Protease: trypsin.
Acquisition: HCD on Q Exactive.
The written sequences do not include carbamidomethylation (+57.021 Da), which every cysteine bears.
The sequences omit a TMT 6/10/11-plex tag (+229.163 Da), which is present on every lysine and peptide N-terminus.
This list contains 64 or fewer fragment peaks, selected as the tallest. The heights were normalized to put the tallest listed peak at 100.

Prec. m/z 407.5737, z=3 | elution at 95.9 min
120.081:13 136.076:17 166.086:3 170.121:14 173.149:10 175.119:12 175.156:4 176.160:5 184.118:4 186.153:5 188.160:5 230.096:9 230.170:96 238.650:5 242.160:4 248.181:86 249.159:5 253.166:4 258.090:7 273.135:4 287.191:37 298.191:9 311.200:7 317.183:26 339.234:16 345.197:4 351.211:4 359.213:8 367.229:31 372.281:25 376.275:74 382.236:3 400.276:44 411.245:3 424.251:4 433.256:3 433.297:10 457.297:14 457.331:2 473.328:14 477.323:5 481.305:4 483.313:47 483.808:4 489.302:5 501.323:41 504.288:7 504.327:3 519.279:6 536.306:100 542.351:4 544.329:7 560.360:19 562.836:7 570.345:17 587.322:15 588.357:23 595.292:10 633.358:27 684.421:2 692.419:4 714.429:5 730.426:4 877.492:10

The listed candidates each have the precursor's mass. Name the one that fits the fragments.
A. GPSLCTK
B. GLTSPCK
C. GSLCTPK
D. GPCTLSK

Answer: B, GLTSPCK. Match counts for b and y ions: 3 for A, 8 for B, 4 for C and 2 for D.

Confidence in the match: confident
Ion assignments: 230.096 = int(PC-28) | 230.170 = tag ion | 258.090 = int(PC) | 287.191 = b1 | 317.183 = y3^2 | 372.281 = a2 | 376.275 = y1 | 400.276 = b2 | 473.328 = a3 | 483.313 = b3-18 | 501.323 = b3 | 519.279 = y2-17 | 536.306 = y2 | 560.360 = a4 | 570.345 = b4-18 | 588.357 = b4 | 633.358 = y3